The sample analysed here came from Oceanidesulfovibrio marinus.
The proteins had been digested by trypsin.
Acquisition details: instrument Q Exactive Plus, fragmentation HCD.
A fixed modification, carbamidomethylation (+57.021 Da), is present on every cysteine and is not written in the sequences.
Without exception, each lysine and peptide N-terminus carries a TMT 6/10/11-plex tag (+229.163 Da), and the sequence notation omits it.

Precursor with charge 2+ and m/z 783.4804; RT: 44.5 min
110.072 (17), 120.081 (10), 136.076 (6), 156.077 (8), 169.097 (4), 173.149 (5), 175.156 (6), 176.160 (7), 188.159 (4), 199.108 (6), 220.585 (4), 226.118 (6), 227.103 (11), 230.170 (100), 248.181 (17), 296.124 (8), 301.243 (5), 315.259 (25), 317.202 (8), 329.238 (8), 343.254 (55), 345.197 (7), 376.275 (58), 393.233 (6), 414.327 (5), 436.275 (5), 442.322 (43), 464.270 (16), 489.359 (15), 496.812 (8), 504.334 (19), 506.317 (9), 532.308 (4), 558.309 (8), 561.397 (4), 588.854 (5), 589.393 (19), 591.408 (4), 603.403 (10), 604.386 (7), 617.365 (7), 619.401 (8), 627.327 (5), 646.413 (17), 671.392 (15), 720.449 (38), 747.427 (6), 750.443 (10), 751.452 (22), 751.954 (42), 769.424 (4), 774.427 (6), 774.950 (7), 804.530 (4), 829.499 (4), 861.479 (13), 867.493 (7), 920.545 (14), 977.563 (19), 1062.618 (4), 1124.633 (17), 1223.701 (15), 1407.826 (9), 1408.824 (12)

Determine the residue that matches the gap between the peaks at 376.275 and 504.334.
The match is glutamine (Q): gap 128.059, residue mass 128.059.

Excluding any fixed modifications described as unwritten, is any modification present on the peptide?
No, nothing to report.

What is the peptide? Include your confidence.
* IVFGPGYVQK | 0.99

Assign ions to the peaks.
376.275: y1; 504.334: y2; 603.403: y3; 920.545: y6; 977.563: y7; 1124.633: y8; 1223.701: y9; 343.254: b1; 442.322: b2; 589.393: b3; 646.413: b4; 1062.618: b8; 315.259: a1; 414.327: a2; 561.397: a3; 120.081: immonium F; 136.076: immonium Y; 230.170: tag ion